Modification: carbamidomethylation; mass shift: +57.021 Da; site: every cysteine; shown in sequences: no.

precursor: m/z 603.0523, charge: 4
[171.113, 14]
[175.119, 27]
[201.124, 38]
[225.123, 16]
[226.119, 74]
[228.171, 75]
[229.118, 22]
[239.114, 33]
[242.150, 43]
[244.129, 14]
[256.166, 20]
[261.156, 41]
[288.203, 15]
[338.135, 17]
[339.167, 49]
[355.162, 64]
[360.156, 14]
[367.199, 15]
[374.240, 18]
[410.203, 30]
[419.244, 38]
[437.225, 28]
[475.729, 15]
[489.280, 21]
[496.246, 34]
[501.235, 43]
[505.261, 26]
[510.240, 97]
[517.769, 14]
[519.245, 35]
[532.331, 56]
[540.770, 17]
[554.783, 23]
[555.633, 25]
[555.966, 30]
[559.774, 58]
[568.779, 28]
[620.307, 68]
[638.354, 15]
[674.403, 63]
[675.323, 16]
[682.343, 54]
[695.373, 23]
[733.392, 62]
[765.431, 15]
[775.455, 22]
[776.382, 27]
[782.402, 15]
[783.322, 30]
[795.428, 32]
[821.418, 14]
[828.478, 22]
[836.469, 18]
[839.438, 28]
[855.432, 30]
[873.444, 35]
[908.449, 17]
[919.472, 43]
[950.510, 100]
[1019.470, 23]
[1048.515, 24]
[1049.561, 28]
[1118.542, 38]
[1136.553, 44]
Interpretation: THLVMHGSSSVPQEWLDMINK (0.99)
Elemental formula: C105H165N29O32S2
Theoretical neutral mass: 2408.1617 Da
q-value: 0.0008
Peptide ends: one end was not made by the enzyme
Order not shown by the fragments: T1-H2, L3-G7, P12-Q13, D17-M18, N20-K21
Annotation:
[171.113, 14] n/a
[175.119, 27] n/a
[201.124, 38] n/a
[225.123, 16] n/a
[226.119, 74] n/a
[228.171, 75] n/a
[229.118, 22] n/a
[239.114, 33] b2
[242.150, 43] n/a
[244.129, 14] y2-NH3
[256.166, 20] n/a
[261.156, 41] y2
[288.203, 15] n/a
[338.135, 17] n/a
[339.167, 49] n/a
[355.162, 64] PQE internal
[360.156, 14] n/a
[367.199, 15] y6^2
[374.240, 18] y3
[410.203, 30] n/a
[419.244, 38] n/a
[437.225, 28] n/a
[475.729, 15] b9^2
[489.280, 21] n/a
[496.246, 34] n/a
[501.235, 43] n/a
[505.261, 26] n/a
[510.240, 97] b10-H2O^2
[517.769, 14] n/a
[519.245, 35] b10^2
[532.331, 56] n/a
[540.770, 17] n/a
[554.783, 23] n/a
[555.633, 25] n/a
[555.966, 30] n/a
[559.774, 58] b11-H2O^2
[568.779, 28] b11^2
[620.307, 68] y5
[638.354, 15] n/a
[674.403, 63] n/a
[675.323, 16] n/a
[682.343, 54] n/a
[695.373, 23] n/a
[733.392, 62] y6
[765.431, 15] n/a
[775.455, 22] n/a
[776.382, 27] b7
[782.402, 15] n/a
[783.322, 30] n/a
[795.428, 32] n/a
[821.418, 14] n/a
[828.478, 22] n/a
[836.469, 18] n/a
[839.438, 28] n/a
[855.432, 30] n/a
[873.444, 35] n/a
[908.449, 17] n/a
[919.472, 43] y7
[950.510, 100] n/a
[1019.470, 23] b10-H2O
[1048.515, 24] y8
[1049.561, 28] n/a
[1118.542, 38] b11-H2O
[1136.553, 44] b11

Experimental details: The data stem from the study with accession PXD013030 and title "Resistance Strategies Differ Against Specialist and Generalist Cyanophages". Conditions of this sample: organism: Synechococcus; treatment: cyanophage infection. The peptides come from proteins digested with trypsin. Instrument: Q Exactive, HCD.